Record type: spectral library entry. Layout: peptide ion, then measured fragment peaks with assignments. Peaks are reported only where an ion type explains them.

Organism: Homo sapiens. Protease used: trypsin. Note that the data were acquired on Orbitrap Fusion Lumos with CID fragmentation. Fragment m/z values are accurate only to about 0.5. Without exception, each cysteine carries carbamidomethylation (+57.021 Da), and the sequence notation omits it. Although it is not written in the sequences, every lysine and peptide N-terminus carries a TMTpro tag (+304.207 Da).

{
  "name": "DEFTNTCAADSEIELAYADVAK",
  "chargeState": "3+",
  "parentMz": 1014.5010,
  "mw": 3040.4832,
  "peak_list": [[451.3, 0.521, "y1+"], [452.2, 0.090, "y1+ 13C"], [522.2, 0.580, "y2+"], [523.0, 0.109, "y2+ 13C"], [621.3, 0.110, "y3+"], [696.4, 0.078, "b3+"], [715.2, 0.065, "b10++"], [736.4, 0.383, "y4+"], [759.3, 0.102, "b11++"], [807.4, 0.306, "y5+"], [808.5, 0.184, "y5+ 13C"], [823.1, 0.063, "b12++"], [870.7, 0.147, "b13-H2O++"], [879.8, 1.000, "b13++"], [935.6, 0.130, "y15++"], [944.8, 0.164, "b14++"], [953.5, 0.153, "y6-NH3+"], [970.4, 0.271, "y6+"], [971.4, 0.132, "y6+ 13C"], [992.0, 0.127, "b15-H2O++"], [1037.0, 0.795, "b16++"], [1041.5, 0.074, "y7+"], [1118.2, 0.733, "b17++"], [1153.9, 0.740, "b18++"], [1211.4, 0.235, "b19++"], [1243.6, 0.077, "b8+"], [1261.0, 0.872, "b20++"], [1296.3, 0.795, "b21++"], [1314.5, 0.129, "b9+"], [1315.4, 0.089, "b9+ 13C"], [1645.5, 0.062, "b12+"]]
}
How sure: 99%

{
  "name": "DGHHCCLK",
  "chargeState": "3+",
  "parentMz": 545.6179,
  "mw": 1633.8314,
  "peak_list": [[376.3, 0.343, "b4++"], [420.2, 0.309, "b1+"], [442.7, 0.255, "y4++"], [451.3, 0.333, "y1+"], [456.1, 0.328, "b5++"], [511.3, 1.000, "y5++"], [536.4, 0.282, "b6++"], [539.6, 0.842, "precursor-H2O+++"], [564.3, 0.169, "y2+"], [586.2, 0.081, "a3+"], [592.8, 0.201, "b7++"], [608.4, 0.365, "y7++"], [614.2, 0.579, "b3+"], [615.2, 0.074, "b3+ 13C"], [724.3, 0.256, "y3+"], [725.3, 0.064, "y3+ 13C"], [751.2, 0.140, "b4+"], [884.4, 0.247, "y4+"], [885.4, 0.031, "y4+ 13C"]]
}
How sure: 99%

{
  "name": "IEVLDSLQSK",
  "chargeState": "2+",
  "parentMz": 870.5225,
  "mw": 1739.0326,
  "peak_list": [[390.4, 0.147, "a1+"], [418.2, 0.453, "b1+"], [451.3, 0.442, "y1+"], [538.3, 0.697, "y2+"], [547.4, 0.525, "b2+"], [618.4, 0.125, "a3+"], [646.3, 1.000, "b3+"], [647.3, 0.106, "b3+ 13C"], [649.3, 0.220, "y3-NH3+"], [666.3, 0.366, "y3+"], [759.4, 0.560, "b4+"], [760.3, 0.257, "b4+ 13C"], [779.6, 0.128, "y4+"], [848.4, 0.349, "y5-H2O+"], [849.5, 0.140, "y5-H2O+ 13C"], [861.4, 0.370, "precursor-H2O++"], [874.6, 0.105, "b5+"], [961.5, 0.126, "b6+"], [981.3, 0.654, "y6+"], [1056.4, 0.277, "b7-H2O+"], [1074.5, 0.315, "b7+"], [1094.4, 0.668, "y7+"], [1095.4, 0.354, "y7+ 13C"], [1193.5, 0.300, "y8+"], [1202.6, 0.477, "b8+"], [1289.5, 0.166, "b9+"], [1322.6, 0.661, "y9+"]]
}
How sure: 99%